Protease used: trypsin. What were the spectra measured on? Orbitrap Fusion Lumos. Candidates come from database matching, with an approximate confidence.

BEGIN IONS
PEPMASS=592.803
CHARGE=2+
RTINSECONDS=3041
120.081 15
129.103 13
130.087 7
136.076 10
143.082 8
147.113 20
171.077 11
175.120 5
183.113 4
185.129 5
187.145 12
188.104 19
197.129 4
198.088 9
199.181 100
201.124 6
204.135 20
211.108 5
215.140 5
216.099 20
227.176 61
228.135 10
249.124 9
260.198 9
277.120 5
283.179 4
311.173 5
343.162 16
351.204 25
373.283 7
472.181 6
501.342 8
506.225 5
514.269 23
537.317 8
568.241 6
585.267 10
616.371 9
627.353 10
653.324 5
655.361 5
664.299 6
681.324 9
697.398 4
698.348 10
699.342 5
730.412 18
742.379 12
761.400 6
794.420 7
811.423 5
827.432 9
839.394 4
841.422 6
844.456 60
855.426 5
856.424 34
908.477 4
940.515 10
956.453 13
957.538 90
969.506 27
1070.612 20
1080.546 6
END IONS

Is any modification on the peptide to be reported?
Nope.

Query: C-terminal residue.
That is lysine (K).

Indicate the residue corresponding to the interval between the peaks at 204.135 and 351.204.
The gap comes to 147.069. The residue that fits is phenylalanine (F), residue mass 147.068.

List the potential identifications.
NTLNDIYFGK
How sure: high, 99%

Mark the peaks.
[(120.081, "immonium F"), (129.103, "y_1-H2O"), (130.087, "y_1-NH3"), (136.076, "immonium Y"), (147.113, "y_1"), (188.104, "a_2"), (198.088, "b_2-H2O"), (204.135, "y_2"), (216.099, "b_2"), (311.173, "b_3-H2O"), (343.162, "int(LND)"), (351.204, "y_3"), (506.225, "int(NDIY)"), (514.269, "y_4"), (627.353, "y_5"), (653.324, "b_6-H2O"), (742.379, "y_6"), (839.394, "y_7-NH3"), (856.424, "y_7"), (969.506, "y_8")]

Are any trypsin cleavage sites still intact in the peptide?
No.